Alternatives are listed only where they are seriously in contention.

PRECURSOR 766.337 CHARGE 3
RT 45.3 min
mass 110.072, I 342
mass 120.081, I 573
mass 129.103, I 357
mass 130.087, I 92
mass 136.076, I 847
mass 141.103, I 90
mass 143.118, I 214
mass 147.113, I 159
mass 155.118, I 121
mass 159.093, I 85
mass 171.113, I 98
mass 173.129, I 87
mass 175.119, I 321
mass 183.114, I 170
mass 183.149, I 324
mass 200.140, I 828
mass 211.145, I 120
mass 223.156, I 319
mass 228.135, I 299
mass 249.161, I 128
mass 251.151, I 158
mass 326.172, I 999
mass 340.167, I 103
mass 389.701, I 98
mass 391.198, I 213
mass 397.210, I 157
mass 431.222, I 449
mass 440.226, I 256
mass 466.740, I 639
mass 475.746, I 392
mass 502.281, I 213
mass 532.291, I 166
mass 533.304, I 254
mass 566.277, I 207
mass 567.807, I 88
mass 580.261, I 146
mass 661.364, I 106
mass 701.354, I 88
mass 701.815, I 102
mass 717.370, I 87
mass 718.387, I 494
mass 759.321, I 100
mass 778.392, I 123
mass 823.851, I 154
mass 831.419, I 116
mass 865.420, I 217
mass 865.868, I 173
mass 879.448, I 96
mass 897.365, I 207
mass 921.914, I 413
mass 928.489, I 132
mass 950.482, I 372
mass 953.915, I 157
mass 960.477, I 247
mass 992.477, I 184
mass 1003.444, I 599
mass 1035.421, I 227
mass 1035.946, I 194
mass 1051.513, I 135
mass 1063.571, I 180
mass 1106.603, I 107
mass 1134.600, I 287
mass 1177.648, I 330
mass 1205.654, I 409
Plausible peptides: {"NLYIM[Oxidation]EDAEEGEFGQGTVTR + a sodium ion in place of a proton (+21.982 Da) (site open)": "90%"}
Ions assigned:
mass 110.072, I 342, ion ?
mass 120.081, I 573, ion imm(F)
mass 129.103, I 357, ion ?
mass 130.087, I 92, ion ?
mass 136.076, I 847, ion imm(Y)
mass 141.103, I 90, ion ?
mass 143.118, I 214, ion ?
mass 147.113, I 159, ion ?
mass 155.118, I 121, ion ?
mass 159.093, I 85, ion ?
mass 171.113, I 98, ion ?
mass 173.129, I 87, ion ?
mass 175.119, I 321, ion y1
mass 183.114, I 170, ion ?
mass 183.149, I 324, ion ?
mass 200.140, I 828, ion a2
mass 211.145, I 120, ion ?
mass 223.156, I 319, ion ?
mass 228.135, I 299, ion b2
mass 249.161, I 128, ion ?
mass 251.151, I 158, ion ?
mass 326.172, I 999, ion ?
mass 340.167, I 103, ion ?
mass 389.701, I 98, ion ?
mass 391.198, I 213, ion b3
mass 397.210, I 157, ion ?
mass 431.222, I 449, ion ?
mass 440.226, I 256, ion ?
mass 466.740, I 639, ion ?
mass 475.746, I 392, ion ?
mass 502.281, I 213, ion ?
mass 532.291, I 166, ion ?
mass 533.304, I 254, ion y5
mass 566.277, I 207, ion ?
mass 567.807, I 88, ion ?
mass 580.261, I 146, ion ?
mass 661.364, I 106, ion y6
mass 701.354, I 88, ion y7-NH3
mass 701.815, I 102, ion y13(2+)
mass 717.370, I 87, ion ?
mass 718.387, I 494, ion y7
mass 759.321, I 100, ion y14(2+)
mass 778.392, I 123, ion ?
mass 823.851, I 154, ion y15(2+)
mass 831.419, I 116, ion ?
mass 865.420, I 217, ion ?
mass 865.868, I 173, ion ?
mass 879.448, I 96, ion ?
mass 897.365, I 207, ion y16(2+)
mass 921.914, I 413, ion y17-CH4SO(2+)
mass 928.489, I 132, ion ?
mass 950.482, I 372, ion ?
mass 953.915, I 157, ion y17(2+)
mass 960.477, I 247, ion ?
mass 992.477, I 184, ion ?
mass 1003.444, I 599, ion ?
mass 1035.421, I 227, ion ?
mass 1035.946, I 194, ion ?
mass 1051.513, I 135, ion y10
mass 1063.571, I 180, ion ?
mass 1106.603, I 107, ion ?
mass 1134.600, I 287, ion ?
mass 1177.648, I 330, ion ?
mass 1205.654, I 409, ion ?

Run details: The biological source of the sample is Triticum aestivum. Conditions of this sample: material: protoplasts; genotype: transient expression of TaSGT1-GFP; treatment: bait TaSGT1-GFP; time: 16 h after transfection; extract: immunoprecipitation eluate. Proteolysis was carried out with trypsin. Fragmentation | HCD.